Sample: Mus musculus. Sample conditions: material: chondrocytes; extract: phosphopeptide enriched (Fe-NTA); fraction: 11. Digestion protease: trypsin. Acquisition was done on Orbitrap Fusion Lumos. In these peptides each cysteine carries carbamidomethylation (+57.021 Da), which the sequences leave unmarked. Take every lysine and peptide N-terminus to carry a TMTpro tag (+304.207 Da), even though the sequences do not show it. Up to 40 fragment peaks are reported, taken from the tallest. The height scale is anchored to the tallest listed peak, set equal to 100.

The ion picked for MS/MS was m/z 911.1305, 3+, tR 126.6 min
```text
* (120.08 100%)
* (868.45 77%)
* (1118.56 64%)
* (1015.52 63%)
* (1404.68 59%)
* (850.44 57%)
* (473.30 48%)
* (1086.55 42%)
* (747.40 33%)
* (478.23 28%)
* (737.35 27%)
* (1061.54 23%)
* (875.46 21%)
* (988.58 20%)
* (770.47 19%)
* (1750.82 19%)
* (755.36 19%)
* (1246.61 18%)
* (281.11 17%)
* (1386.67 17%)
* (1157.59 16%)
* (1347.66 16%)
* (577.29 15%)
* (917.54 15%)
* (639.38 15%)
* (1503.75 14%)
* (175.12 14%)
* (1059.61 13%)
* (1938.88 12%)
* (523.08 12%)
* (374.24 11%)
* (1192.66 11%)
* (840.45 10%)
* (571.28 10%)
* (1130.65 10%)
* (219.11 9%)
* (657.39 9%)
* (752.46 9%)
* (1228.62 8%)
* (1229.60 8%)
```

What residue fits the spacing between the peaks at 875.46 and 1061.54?
Here the gap is 186.08, a match for tryptophan (W) with its residue mass of 186.08.

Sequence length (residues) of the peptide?
The peptide has 23 residues.

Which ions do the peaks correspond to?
{"175.12": "y1+", "478.23": "y4+", "577.29": "y5+", "747.40": "y7+", "875.46": "y8+", "1061.54": "y9+", "1118.56": "y10+", "1246.61": "y11+", "1347.66": "y12+", "1404.68": "y13+", "1503.75": "y14+", "571.28": "b2+", "755.36": "b4+", "868.45": "b5+", "1015.52": "b6+", "1086.55": "b7+", "1157.59": "b8+", "1228.62": "b9+", "1229.60": "y11-NH3+", "1386.67": "y13-H2O+", "473.30": "b2-H3PO4+", "657.39": "b4-H3PO4+", "737.35": "b4-H2O+", "770.47": "b5-H3PO4+", "850.44": "b5-H2O+", "917.54": "b6-H3PO4+", "988.58": "b7-H3PO4+", "1059.61": "b8-H3PO4+", "1130.65": "b9-H3PO4+", "840.45": "a5+", "219.11": "internal-FA", "120.08": "Imm-F"}

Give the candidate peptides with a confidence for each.
S(ph)VPSIFAAAVGTQGWQGLVSSER (prob. 99%)

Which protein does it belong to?
Angiomotin-like protein 2 (Amotl2, Q8K371), residues 664 to 686.

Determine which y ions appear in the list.
y1, y4, y5, y7, y8, y9, y10, y11, y12, y13 and y14.

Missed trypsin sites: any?
None.